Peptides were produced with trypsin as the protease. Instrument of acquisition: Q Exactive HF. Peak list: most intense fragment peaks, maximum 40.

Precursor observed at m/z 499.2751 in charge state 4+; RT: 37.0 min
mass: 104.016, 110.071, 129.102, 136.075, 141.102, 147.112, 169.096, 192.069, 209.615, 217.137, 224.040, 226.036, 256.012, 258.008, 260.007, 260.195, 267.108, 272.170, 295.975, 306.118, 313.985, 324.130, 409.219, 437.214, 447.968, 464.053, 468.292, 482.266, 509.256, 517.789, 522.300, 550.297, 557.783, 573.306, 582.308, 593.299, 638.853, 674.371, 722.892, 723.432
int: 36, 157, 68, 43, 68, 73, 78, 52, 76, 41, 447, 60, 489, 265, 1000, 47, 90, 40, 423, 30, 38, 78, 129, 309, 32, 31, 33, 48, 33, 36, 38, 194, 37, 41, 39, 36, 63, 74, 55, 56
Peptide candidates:
- HEGIIPALESSHALAHALK, 0.99
PTMs: none; Formula: C89H144N26O26; Theoretical neutral mass: 1993.0745 Da; Precursor mass error: -1.6 ppm; Cleavages seen: 11 of 18; Neutral mass: 1993.071 Da; Order not shown by the fragments: H1-E2, S10-A15, H16-A17
Marked peaks:
| m/z | ion |
|---|---|
| 110.071 | imm H |
| 129.102 | y_1-H2O |
| 147.112 | y_1 |
| 260.195 | y_2 |
| 267.108 | b_2 |
| 306.118 | b_3-H2O |
| 324.130 | b_3 |
| 409.219 | a_4 |
| 437.214 | b_4 |
| 468.292 | y_4 |
| 482.266 | y_14³⁺ |
| 517.789 | y_10²⁺ |
| 522.300 | y_5-NH3 |
| 550.297 | b_5 |
| 573.306 | y_11-H2O²⁺ |
| 582.308 | y_11²⁺ |
| 638.853 | y_12²⁺ |
| 674.371 | y_13²⁺ |
| 722.892 | y_14²⁺ |